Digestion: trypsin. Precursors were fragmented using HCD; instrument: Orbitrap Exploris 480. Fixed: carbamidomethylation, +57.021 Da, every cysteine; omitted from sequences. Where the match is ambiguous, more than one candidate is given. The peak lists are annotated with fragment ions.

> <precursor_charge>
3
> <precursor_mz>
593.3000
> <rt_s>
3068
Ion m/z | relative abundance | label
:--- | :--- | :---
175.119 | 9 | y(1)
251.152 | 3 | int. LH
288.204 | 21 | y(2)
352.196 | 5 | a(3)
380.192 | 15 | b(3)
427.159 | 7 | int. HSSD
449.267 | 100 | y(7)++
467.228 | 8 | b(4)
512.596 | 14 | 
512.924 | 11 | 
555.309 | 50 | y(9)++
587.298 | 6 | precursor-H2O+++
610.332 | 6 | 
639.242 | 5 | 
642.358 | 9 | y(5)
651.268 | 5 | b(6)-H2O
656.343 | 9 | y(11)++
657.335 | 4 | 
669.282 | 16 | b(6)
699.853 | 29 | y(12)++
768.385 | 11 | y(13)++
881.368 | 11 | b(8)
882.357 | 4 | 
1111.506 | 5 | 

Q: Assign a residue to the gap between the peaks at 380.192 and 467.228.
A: The match is serine (S): gap 87.036, residue mass 87.032.

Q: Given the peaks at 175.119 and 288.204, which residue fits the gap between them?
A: The spacing of 113.085 matches leucine or isoleucine (L/I), whose residue mass is 113.084.

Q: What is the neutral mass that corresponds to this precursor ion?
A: Applying (m/z − 1.00728) × 3 yields 1776.878 Da.

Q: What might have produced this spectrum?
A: [Acetyl]-SLHSSDPDVRPQEIR
Estimated probability: 99%

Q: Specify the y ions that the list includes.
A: y1, y2, y5, y7, y9, y11, y12 and y13.

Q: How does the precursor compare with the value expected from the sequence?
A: A theoretical m/z of 593.2991 puts the error at +1.5 ppm.

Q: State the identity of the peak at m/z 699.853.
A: The m/z 699.853 peak is y(12)++, meaning the last 12 residues (SSDPDVRPQEIR), charge 2+.